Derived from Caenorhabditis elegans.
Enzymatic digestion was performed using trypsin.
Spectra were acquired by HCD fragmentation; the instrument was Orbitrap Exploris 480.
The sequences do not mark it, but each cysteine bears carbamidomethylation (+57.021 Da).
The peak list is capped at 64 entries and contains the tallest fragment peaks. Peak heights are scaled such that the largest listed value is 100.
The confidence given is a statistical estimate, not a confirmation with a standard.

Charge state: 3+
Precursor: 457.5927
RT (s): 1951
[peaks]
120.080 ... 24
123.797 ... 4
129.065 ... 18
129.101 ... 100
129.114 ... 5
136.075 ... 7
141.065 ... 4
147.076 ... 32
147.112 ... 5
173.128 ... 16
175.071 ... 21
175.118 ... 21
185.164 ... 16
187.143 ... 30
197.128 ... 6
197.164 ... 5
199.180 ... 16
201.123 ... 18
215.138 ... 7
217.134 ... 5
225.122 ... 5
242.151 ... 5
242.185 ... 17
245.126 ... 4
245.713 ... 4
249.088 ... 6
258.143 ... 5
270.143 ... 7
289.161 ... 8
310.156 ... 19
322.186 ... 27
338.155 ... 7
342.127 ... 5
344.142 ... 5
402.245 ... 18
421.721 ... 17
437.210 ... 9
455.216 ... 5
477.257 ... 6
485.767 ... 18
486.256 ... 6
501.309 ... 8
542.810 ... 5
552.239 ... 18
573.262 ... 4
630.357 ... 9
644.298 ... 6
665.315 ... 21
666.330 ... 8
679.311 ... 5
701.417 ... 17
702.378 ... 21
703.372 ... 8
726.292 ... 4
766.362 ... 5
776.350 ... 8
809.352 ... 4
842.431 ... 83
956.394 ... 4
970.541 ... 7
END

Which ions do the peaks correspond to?
129.114  imm R
147.076  a2
175.071  b2
175.118  y1
270.143  b3-H2O
289.161  y2
342.127  internal PDE
344.142  internal DEV
402.245  y3
421.721  y7 2+
477.257  y8-NH3 2+
485.767  y8 2+
501.309  y4
630.357  y5
842.431  y7
970.541  y8

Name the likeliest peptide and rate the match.
  SSILKPDEVLNR	0.99

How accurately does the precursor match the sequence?
Using the theoretical m/z of 457.5928, one obtains an error of -0.2 ppm.

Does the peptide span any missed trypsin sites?
The peptide contains none.

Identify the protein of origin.
Transcription initiation factor TFIID subunit 4 (taf-4, O61707), residues 326 to 337.

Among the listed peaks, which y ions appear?
y1, y2, y3, y4, y5, y7 and y8.